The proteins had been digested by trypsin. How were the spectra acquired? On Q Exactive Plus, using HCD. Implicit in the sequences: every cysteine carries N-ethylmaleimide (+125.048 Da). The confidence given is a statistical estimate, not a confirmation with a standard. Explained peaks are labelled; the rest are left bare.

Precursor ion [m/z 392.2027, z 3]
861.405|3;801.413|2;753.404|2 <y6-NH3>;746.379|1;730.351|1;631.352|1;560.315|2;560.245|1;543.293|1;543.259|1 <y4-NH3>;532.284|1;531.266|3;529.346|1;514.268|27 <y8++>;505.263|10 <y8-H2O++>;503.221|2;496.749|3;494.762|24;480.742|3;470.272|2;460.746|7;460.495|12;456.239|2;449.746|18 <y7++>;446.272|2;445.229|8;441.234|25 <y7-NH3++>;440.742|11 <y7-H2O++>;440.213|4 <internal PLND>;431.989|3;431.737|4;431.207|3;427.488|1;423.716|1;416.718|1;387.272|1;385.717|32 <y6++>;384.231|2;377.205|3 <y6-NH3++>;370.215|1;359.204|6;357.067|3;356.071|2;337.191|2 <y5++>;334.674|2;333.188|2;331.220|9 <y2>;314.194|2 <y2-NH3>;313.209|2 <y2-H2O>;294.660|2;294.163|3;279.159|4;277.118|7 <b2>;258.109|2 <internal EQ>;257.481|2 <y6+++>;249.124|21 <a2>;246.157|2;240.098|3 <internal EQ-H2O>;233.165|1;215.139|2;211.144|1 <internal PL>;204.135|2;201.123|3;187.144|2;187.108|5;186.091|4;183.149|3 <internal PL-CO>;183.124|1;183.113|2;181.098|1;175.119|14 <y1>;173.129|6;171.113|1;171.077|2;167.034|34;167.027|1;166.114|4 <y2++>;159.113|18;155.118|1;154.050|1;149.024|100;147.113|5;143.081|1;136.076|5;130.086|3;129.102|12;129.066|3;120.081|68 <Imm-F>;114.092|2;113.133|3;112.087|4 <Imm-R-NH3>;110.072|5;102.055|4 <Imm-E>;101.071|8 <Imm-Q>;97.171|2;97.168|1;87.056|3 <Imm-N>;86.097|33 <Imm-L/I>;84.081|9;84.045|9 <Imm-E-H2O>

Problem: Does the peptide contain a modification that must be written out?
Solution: No, none to report.

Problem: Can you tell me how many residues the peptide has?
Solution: Residues: 9.

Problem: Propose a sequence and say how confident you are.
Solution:
#1 FEQPLNDRR [99%]